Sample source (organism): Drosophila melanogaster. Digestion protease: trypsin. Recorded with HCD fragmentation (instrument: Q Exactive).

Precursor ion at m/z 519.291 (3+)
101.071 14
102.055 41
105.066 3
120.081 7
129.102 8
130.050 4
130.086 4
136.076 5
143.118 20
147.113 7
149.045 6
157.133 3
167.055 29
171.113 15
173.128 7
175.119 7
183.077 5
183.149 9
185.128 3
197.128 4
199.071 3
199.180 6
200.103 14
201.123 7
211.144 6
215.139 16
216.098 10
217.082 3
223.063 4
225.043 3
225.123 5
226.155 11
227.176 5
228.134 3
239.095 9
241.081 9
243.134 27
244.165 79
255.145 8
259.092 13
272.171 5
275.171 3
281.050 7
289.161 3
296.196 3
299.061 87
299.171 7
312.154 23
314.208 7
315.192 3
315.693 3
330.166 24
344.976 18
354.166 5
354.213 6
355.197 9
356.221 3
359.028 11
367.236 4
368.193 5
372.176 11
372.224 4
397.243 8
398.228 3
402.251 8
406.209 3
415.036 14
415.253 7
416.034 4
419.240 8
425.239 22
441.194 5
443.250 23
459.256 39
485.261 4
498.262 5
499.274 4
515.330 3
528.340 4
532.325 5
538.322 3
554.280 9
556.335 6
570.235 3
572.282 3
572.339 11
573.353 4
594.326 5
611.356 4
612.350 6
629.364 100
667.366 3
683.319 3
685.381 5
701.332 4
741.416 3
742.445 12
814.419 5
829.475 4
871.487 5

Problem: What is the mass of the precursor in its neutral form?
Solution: 1554.851 Da, calculated as (m/z − 1.00728) × 3.

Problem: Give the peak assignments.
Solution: 147.113 -> y1+; 244.165 -> y2+; 372.224 -> y3+; 459.256 -> y4+; 572.339 -> y5+; 629.364 -> y6+; 742.445 -> y7+; 871.487 -> y8+; 243.134 -> b2+; 330.166 -> b3+; 443.250 -> b4+; 556.335 -> b5+; 685.381 -> b6+; 814.419 -> b7+; 129.102 -> y1-H2O+; 130.086 -> y1-NH3+; 226.155 -> y2-H2O+; 354.213 -> y3-H2O+; 355.197 -> y3-NH3+; 611.356 -> y6-H2O+; 225.123 -> b2-H2O+; 312.154 -> b3-H2O+; 425.239 -> b4-H2O+; 538.322 -> b5-H2O+; 667.366 -> b6-H2O+; 215.139 -> a2+; 415.253 -> a4+; 528.340 -> a5+; 143.118 -> internal LG-CO; 171.113 -> internal LG; 173.128 -> internal SL-CO; 199.071 -> internal ES-H2O; 199.180 -> internal LI-CO; 201.123 -> internal SL; 216.098 -> internal SQ; 217.082 -> internal ES; 227.176 -> internal LI; 241.081 -> internal EE-H2O; 259.092 -> internal EE; 296.196 -> internal SLI-H2O; 314.208 -> internal SLI; 354.166 -> internal IEE-H2O; 372.176 -> internal IEE; 485.261 -> internal LIEE; 101.071 -> imm Q; 102.055 -> imm E

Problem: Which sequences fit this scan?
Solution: IESLIEELGISQPK 0.99